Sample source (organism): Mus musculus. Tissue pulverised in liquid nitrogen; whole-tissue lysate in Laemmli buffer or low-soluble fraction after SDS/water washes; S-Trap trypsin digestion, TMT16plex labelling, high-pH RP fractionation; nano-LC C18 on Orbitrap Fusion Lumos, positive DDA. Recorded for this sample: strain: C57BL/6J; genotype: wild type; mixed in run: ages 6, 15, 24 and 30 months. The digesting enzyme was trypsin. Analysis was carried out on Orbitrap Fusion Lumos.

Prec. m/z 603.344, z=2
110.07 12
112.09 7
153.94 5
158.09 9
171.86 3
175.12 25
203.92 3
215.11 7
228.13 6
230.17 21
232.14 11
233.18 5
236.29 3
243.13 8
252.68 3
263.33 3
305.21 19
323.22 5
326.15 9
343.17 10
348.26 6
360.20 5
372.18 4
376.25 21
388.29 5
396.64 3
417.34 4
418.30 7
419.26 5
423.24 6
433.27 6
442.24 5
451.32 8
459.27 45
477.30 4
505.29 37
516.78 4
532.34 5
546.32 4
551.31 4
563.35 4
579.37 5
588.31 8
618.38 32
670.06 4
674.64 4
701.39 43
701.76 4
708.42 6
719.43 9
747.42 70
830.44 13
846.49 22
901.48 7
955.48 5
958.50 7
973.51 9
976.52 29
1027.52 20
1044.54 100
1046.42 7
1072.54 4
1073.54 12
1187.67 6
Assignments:
175.12,y1 +R
232.14,y2 +G
360.20,y3 +Q
459.27,y4 +V
588.31,y5 +E
701.39,y6 +L
830.44,y7 +E
376.25,b1 +[TMTpro]-A
505.29,b2 +E
618.38,b3 +L
747.42,b4 +E
846.49,b5 +V
158.09,y1-NH3
215.11,y2-NH3
343.17,y3-NH3
442.24,y4-NH3
348.26,a1
477.30,a2
719.43,a4
228.13,int(VQ)
243.13,int(EL)
372.18,int(ELE)
112.09,immonium R-NH3
305.21,tag ion
Peptide matches: {"[TMTpro]-AELEVQGR": 0.99}
Modified residues: a TMTpro tag on the N-terminus | Formula: C45[13C]7H89N13[15N]2O17 | Measured neutral mass: 1204.673 Da | Residues the ladder does not order: none